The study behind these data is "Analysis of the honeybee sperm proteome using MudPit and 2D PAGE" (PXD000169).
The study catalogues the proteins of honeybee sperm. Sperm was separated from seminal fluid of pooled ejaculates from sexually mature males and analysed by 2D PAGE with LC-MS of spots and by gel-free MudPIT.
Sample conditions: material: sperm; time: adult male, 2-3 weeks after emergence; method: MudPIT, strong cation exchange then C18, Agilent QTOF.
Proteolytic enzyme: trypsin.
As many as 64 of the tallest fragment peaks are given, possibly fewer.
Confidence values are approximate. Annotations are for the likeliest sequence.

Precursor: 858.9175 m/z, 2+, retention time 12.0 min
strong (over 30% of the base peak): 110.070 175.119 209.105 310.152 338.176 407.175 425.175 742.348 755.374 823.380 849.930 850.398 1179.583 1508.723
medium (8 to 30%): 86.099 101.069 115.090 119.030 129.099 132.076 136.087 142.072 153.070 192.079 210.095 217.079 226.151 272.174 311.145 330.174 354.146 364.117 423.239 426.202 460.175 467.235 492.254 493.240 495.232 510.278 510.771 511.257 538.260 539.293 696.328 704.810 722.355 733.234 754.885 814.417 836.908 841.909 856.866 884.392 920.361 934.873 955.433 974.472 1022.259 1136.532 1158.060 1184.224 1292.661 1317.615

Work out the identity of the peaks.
{"175.119": "y1", "338.176": "y2", "467.235": "y3", "742.348": "y5", "1179.583": "y9", "1292.661": "y10", "1508.723": "y12", "754.885": "y12(2+)", "823.380": "y13(2+)", "209.105": "b2", "310.152": "b3", "425.175": "b4", "538.260": "b5", "814.417": "y13-18(2+)", "407.175": "b4-18", "849.930": "p-18(2+)", "850.398": "p-17(2+)", "217.079": "int(TD)", "226.151": "int(PK)", "354.146": "int(HTD)", "86.099": "immonium L/I", "101.069": "immonium Q", "110.070": "immonium H"}

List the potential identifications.
AHTDLPKPDFQEYR
Estimated probability: 99%

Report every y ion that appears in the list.
y1, y2, y3, y5, y9, y10, y12 and y13.

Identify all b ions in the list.
b2, b3, b4 and b5.

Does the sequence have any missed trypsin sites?
Missed sites: 0.

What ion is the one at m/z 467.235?
The peak at m/z 467.235 is assigned to y3, which represents the last 3 residues (EYR), charge 1+.